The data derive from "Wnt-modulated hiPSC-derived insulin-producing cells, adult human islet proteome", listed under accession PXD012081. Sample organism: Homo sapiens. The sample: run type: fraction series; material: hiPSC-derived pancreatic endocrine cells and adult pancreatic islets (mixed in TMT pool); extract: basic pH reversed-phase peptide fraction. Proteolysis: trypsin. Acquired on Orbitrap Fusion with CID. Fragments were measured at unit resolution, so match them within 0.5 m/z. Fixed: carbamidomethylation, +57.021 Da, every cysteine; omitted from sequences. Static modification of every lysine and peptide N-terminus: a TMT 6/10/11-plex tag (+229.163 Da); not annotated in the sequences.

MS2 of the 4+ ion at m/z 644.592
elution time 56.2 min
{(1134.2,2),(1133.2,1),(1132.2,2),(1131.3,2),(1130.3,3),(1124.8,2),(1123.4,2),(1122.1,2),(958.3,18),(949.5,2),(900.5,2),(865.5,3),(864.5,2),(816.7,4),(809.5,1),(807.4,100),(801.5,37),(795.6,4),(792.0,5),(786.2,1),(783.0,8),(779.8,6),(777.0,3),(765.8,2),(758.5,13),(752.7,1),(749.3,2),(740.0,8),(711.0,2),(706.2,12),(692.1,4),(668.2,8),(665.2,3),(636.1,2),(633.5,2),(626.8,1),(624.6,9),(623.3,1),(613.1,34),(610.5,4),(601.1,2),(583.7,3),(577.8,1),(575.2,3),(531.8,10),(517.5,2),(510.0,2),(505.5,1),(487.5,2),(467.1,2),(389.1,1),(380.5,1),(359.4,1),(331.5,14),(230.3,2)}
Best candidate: ESEKEWYFGNADKER, confident, 99%
Calculated mass: 2574.3323 Da; Bond coverage: 10 of 14; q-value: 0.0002; Source protein: DnaJ homolog subfamily C member 13 (DNAJC13, O75165); Protein positions: 971-985; Protein's organism: Homo sapiens; Precursor neutral mass: 2574.339 Da
Assignments: 331.5 is y3++, 467.1 is b4++, 531.8 is b5++, 575.2 is b3, 583.7 is y8++, 624.6 is b6++, 665.2 is y9++, 706.2 is b7++, 740.0 is y14+++, 801.5 is b14+++, 807.4 is b9++, 900.5 is b11++, 958.3 is b12++